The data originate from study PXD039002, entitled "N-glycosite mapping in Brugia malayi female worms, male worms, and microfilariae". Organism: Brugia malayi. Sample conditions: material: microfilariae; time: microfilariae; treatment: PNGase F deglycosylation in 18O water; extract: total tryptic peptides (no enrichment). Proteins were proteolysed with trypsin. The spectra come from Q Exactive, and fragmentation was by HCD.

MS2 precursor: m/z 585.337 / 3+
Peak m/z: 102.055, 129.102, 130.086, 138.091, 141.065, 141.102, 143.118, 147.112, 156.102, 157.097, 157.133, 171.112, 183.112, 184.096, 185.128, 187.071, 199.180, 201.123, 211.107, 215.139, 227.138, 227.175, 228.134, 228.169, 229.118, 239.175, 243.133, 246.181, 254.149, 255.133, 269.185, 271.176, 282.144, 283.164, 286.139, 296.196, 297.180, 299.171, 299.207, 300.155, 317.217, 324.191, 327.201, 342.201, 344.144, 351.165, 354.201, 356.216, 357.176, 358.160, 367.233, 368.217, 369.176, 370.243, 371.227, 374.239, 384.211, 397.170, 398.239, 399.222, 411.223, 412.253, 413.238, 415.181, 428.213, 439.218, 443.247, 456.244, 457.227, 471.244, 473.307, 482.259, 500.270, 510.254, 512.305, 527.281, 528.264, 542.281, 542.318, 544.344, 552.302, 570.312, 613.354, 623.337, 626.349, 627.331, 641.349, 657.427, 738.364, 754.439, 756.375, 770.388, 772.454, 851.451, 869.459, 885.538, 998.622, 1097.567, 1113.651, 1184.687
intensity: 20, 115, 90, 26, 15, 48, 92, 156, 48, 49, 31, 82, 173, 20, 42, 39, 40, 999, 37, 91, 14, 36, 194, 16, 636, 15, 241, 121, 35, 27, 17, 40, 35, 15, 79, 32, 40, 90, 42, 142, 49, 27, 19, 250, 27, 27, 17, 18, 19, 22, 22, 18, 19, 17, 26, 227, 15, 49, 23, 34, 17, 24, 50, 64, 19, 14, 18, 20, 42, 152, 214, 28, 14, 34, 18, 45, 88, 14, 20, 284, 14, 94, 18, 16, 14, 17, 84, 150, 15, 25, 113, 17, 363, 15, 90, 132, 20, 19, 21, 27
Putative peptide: DLLEVADILDLAVGAVK
Confidence: firm, 99%
Modified residues: none
Molecular formula: C79H136N18O26
Source protein: GrpE protein homolog (Bm2566, A0A0H5S2D7)
Organism: Brugia malayi
Precursor neutral mass: 1752.989 Da
What each peak is:
102.055,imm(E)
129.102,y1-H2O
130.086,y1-NH3
143.118,int VA-CO
147.112,y1
157.097,int VG
157.133,int LA-CO
171.112,int VA
185.128,int LA
187.071,int AD
199.180,int LL-CO
201.123,a2
211.107,b2-H2O
215.139,int LE-CO
227.175,int LL
228.134,int AVG
228.169,y2-H2O
229.118,b2
243.133,int LE
246.181,y2
282.144,int EVA-H2O
286.139,int VAD
299.171,int AVGA
299.207,y3-H2O
300.155,int EVA
317.217,y3
324.191,b3-H2O
327.201,int VGAV
342.201,b3
356.216,int LLE
374.239,y4
399.222,int VADI
413.238,int LEVA
415.181,int EVAD
443.247,a4
457.227,int DILD
471.244,b4
473.307,y5
542.318,a5
544.344,y6
552.302,b5-H2O
570.312,b5
613.354,a6
623.337,b6-H2O
641.349,b6
657.427,y7
738.364,b7-H2O
754.439,y8-H2O
756.375,b7
772.454,y8
851.451,b8-H2O
869.459,b8
885.538,y9
998.622,y10
1097.567,b10
1113.651,y11
1184.687,y12